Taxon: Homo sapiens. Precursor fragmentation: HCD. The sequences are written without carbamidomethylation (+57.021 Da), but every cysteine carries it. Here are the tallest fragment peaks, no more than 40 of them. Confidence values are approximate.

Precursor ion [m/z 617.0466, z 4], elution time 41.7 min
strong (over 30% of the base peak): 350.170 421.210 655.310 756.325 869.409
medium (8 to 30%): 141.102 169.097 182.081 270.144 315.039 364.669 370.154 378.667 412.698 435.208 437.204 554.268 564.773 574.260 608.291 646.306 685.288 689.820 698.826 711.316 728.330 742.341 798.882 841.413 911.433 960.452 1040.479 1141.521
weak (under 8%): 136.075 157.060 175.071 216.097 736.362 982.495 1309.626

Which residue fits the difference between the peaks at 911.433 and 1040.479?
Delta = 129.046; match: glutamate (E) (residue mass 129.043).

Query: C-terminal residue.
Residue: tyrosine (Y).

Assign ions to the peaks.
182.08 is y1, 350.17 is y3, 437.20 is y4, 574.26 is y5, 711.32 is y6, 911.43 is y8, 1040.48 is y9, 1141.52 is y10, 655.31 is y12 2+, 698.83 is y13 2+, 742.34 is y14 2+, 798.88 is y15 2+, 685.29 is b6, 756.33 is b7, 378.67 is b7 2+, 869.41 is b8, 435.21 is b8 2+, 982.50 is b9, 646.31 is y12-H2O 2+, 689.82 is y13-H2O 2+, 370.15 is b7-NH3 2+, 175.07 is a2, 728.33 is a7, 841.41 is a8, 141.10 is internal PA-CO, 169.10 is internal PA, 270.14 is internal PAT, 136.08 is immonium Y

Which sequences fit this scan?
- SDDRPNALLSSPATETVHHSPAY (99%)

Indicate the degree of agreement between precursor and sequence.
Calculation gives m/z 617.0477, hence an error of -1.9 ppm.

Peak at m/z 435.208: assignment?
m/z 435.208 represents b8 2+, namely the first 8 residues (SDDRPNAL), charge 2+.

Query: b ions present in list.
b6, b7, b8 and b9.

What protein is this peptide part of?
DISP complex protein LRCH3 (LRCH3, Q96II8), residues 573 to 595.